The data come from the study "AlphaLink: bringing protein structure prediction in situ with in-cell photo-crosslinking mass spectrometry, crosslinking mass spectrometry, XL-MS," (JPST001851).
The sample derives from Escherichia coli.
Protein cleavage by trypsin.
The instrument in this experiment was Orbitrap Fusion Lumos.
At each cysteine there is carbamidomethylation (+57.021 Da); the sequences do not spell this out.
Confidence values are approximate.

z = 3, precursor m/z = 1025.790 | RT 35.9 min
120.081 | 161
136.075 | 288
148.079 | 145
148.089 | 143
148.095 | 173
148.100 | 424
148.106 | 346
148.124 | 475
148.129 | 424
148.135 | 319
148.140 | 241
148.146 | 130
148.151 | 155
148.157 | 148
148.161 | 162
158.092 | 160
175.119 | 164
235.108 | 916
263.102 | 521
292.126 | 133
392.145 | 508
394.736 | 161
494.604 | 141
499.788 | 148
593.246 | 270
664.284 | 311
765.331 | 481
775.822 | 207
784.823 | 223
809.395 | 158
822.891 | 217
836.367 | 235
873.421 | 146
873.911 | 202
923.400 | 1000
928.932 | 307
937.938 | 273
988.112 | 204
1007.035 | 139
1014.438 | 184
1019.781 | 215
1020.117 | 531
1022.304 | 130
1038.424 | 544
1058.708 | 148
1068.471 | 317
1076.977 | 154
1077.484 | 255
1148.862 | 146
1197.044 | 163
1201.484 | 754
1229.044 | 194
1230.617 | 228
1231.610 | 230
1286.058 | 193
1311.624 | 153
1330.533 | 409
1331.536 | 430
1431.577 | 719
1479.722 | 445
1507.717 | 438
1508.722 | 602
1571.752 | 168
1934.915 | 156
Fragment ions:
y10+: 923.400
a2+: 235.108
y12+: 1201.484
y14+: 1431.577
b13+ iso1: 1508.722
y11+: 1038.424
precursor-NH3+++: 1020.117
b2+: 263.102
b3+: 392.145
y8+: 765.331
a13+: 1479.722
b13+: 1507.717
y13+ iso1: 1331.536
y13+: 1330.533
b18-NH3++: 1068.471
y7+: 664.284
b16-H2O++: 928.932
immonium Y: 136.075
b16++: 937.938
y6+: 593.246
b18++ iso1: 1077.484
y9+: 836.367
b11+ iso1: 1231.610
b11+: 1230.617
y15++: 784.823
b14++: 822.891
precursor-H2O+++: 1019.781
y15-H2O++: 775.822
y23++: 1229.044
y24++: 1286.058
y1+: 175.119
immonium F: 120.081
y1-NH3+: 158.092
b18++: 1076.977
b15++: 873.421
ID: DFELNGGIRLDNYHTEYDSATACGGSGR, 0.99
PTMs: only the fixed ones
Bond coverage: 16 of 27
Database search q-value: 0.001
Protein match: Catecholate siderophore receptor Fiu (fiu, Q8X7W7)
Residues: 459-486
Organism: Escherichia coli
Measured neutral mass: 3074.348 Da
Order taken from the database: D1-F2, G6-D11, N12-Y13, C23-G27